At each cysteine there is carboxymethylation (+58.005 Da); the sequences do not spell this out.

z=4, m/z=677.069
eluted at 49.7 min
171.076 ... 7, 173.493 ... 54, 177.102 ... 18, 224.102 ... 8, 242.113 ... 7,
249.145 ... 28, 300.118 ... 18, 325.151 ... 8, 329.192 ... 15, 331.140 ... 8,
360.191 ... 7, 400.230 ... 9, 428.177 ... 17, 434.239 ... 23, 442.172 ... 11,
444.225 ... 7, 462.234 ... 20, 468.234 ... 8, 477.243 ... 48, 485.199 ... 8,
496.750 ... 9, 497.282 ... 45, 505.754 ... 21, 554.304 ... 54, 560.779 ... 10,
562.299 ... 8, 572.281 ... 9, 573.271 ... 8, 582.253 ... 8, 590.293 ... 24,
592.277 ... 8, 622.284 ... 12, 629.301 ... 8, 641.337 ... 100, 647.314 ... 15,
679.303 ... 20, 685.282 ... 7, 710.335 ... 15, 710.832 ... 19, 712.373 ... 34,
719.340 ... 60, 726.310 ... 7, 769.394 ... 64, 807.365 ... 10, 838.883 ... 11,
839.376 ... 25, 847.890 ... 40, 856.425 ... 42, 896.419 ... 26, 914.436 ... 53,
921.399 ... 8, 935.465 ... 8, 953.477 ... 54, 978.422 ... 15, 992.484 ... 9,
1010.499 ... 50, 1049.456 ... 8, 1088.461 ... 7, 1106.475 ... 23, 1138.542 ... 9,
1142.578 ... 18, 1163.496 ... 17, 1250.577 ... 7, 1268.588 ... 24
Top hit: GFSGLQGPP[Oxidation]GPP[Oxidation]GSP[Oxidation]GEQGPSGASGPAGPR (likely)
Precursor neutral mass: 2704.247 Da
Identified fragments: internal-P[Oxidation]G at 171.076, a2 at 177.102, internal-GPS-H2O at 224.102, internal-GPS at 242.113, y5++ at 249.145, internal-P[Oxidation]GE at 300.118, internal-GPP[Oxidation]G at 325.151, y3 at 329.192, b4-H2O at 331.140, y4 at 400.230, internal-P[Oxidation]GEQ at 428.177, a5 at 434.239, b5-H2O at 444.225, b5 at 462.234, y11-H2O++ at 468.234, y11++ at 477.243, internal-P[Oxidation]GEQG at 485.199, y12-H2O++ at 496.750, y5 at 497.282, y12++ at 505.754, y6 at 554.304, y13-H2O++ at 560.779, a6 at 562.299, b6-H2O at 572.281, b6-NH3 at 573.271, internal-P[Oxidation]GEQGP at 582.253, b6 at 590.293, b7-H2O at 629.301, y7 at 641.337, b7 at 647.314, y16-H2O++ at 710.335, y16-NH3++ at 710.832, y8 at 712.373, y16++ at 719.340, y9 at 769.394, y19-H2O++ at 838.883, y19-NH3++ at 839.376, y19++ at 847.890, y10 at 856.425, y20++ at 896.419, b10 at 914.436, y11-H2O at 935.465, y11 at 953.477, y12-H2O at 992.484, y12 at 1010.499, b14-H2O at 1250.577, b14 at 1268.588

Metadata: Derived from Sus scrofa. The protein sample was treated with trypsin for digestion. The spectra were recorded on Orbitrap Fusion.